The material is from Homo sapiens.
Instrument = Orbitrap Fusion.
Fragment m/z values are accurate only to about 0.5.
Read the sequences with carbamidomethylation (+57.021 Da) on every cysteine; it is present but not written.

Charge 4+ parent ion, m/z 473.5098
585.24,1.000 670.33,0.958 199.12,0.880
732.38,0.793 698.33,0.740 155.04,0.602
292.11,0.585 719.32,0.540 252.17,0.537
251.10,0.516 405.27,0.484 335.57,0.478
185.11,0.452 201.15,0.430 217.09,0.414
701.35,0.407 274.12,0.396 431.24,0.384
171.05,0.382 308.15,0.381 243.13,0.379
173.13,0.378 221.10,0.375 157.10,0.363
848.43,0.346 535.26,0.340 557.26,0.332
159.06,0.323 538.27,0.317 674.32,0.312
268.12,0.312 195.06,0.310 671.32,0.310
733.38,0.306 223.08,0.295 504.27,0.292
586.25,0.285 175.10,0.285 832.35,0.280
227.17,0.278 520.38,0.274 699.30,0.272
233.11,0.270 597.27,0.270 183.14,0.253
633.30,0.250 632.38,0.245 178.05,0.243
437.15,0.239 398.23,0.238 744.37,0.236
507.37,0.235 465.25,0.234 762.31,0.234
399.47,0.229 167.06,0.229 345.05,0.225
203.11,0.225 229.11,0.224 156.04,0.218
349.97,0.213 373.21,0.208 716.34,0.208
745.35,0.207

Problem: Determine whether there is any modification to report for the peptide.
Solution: Yes, the peptide carries a heavy SILAC label on R3 and a heavy SILAC label on K16.

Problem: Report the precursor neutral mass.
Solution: It is 1890.010 Da, since (m/z − 1.00728) × 4 gives that value.

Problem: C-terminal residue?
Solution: That is lysine (K).

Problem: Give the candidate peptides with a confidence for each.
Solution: YTR[Label:13C(6)15N(4)]PGLPTFSQEVLHK[Label:13C(6)15N(2)]
Match probability: 0.99

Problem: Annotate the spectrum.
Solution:
  585.24 b5
  698.33 b6
  155.04 y1
  292.11 y2
  405.27 y3
  274.12 y2-H2O
  431.24 b3
  848.43 y7
  504.27 y4
  586.25 b5 M+1
  699.30 b6 M+1
  597.27 y10++
  633.30 y5
  398.23 b7++
  744.37 y6-NH3 or b13++
  203.11 y3++

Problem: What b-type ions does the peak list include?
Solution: b3, b5, b6 and b7.

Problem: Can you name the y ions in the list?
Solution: y1, y2, y3, y4, y5, y7 and y10.